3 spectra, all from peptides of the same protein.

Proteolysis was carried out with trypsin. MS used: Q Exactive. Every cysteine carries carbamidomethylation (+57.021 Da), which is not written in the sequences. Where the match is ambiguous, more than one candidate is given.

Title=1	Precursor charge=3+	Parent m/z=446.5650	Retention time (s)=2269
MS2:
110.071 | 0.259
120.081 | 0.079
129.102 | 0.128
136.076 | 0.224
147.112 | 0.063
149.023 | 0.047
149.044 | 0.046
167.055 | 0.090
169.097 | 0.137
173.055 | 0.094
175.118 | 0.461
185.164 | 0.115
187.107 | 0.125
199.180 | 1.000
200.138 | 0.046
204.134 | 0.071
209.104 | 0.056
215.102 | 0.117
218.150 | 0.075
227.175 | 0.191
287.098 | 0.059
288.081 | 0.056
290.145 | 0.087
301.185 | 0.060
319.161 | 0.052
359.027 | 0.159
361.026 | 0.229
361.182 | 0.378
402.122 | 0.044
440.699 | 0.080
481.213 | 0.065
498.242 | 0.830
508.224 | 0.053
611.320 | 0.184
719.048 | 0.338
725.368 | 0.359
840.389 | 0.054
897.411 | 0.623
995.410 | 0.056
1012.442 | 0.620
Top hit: LIVDGDNLHADR (prob. 99%)
Explained peaks: Imm-H 110.071, int DG 173.055, y1 175.118, int VD-CO 187.107, a2 199.180, int HA 209.104, int VD 215.102, b2 227.175, int GDN 287.098, int DGD 288.081, y2 290.145, y3 361.182, int DGDN 402.122, y8-NH3++ 440.699, y4-NH3 481.213, y4 498.242, y5 611.320, y6 725.368, y7 840.389, y8 897.411, y9-NH3 995.410, y9 1012.442

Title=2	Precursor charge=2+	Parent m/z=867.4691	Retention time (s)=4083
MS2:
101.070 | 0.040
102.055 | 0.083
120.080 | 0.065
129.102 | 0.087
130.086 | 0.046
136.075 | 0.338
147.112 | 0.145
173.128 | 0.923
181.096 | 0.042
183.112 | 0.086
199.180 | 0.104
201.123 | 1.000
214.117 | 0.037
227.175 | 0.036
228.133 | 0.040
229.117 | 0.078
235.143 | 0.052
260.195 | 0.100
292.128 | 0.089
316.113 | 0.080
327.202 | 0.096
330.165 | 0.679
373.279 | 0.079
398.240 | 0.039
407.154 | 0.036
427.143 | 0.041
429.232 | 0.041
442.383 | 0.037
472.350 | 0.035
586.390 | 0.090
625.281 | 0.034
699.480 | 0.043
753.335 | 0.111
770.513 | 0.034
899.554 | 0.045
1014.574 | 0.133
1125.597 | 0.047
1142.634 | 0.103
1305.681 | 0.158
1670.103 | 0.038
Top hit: SLEVYQDEALNVIIK (prob. 99%)
Explained peaks: Imm-Q 101.070, Imm-E 102.055, y1-H2O 129.102, y1-NH3 130.086, Imm-Y 136.075, y1 147.112, a2 173.128, b2-H2O 183.112, int II-CO 199.180, b2 201.123, int NV 214.117, int II 227.175, int LN 228.133, int EV 229.117, y2 260.195, int YQ 292.128, int DEA 316.113, int LNV 327.202, b3 330.165, y3 373.279, int ALNV 398.240, int YQD 407.154, b4 429.232, y4 472.350, y5 586.390, y6 699.480, y7 770.513, y8 899.554, y9 1014.574, y10-NH3 1125.597, y10 1142.634

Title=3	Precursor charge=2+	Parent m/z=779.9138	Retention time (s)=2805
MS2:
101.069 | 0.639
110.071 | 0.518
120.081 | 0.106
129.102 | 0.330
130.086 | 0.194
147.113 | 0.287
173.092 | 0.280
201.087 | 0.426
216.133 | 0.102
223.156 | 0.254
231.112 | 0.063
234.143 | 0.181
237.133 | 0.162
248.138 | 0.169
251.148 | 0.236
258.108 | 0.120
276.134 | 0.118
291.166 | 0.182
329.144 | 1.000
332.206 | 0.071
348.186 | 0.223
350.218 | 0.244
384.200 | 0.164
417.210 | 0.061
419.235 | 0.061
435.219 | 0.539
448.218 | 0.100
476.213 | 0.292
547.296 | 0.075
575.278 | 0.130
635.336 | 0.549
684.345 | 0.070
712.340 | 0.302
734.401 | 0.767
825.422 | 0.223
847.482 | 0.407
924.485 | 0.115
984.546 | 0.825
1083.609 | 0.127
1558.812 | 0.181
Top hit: AEQFVHIVSISGGSK (prob. 99%)
Explained peaks: Imm-H 110.071, Imm-F 120.081, y1-H2O 129.102, y1-NH3 130.086, y1 147.113, a2 173.092, b2 201.087, y2-H2O 216.133, int HI-CO 223.156, y2 234.143, int VH 237.133, int QF-CO 248.138, int HI 251.148, int EQ 258.108, int QF 276.134, y3 291.166, b3 329.144, y4 348.186, int VHI 350.218, int FVH 384.200, y5-H2O 417.210, y5 435.219, a4 448.218, b4 476.213, b5 575.278, y7 635.336, a6 684.345, b6 712.340, y8 734.401, b7 825.422, y9 847.482, b8 924.485, y10 984.546, y11 1083.609, p 1558.812

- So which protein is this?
  Cytosol non-specific dipeptidase (HMPREF9195_00954, A0AA87TF44, Treponema medium).

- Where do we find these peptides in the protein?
  SLEVYQDEALNVIIK (43-57), LIVDGDNLHADR (97-108), AEQFVHIVSISGGSK (237-251).

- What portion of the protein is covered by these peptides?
  42 of 479 residues, which is 9%.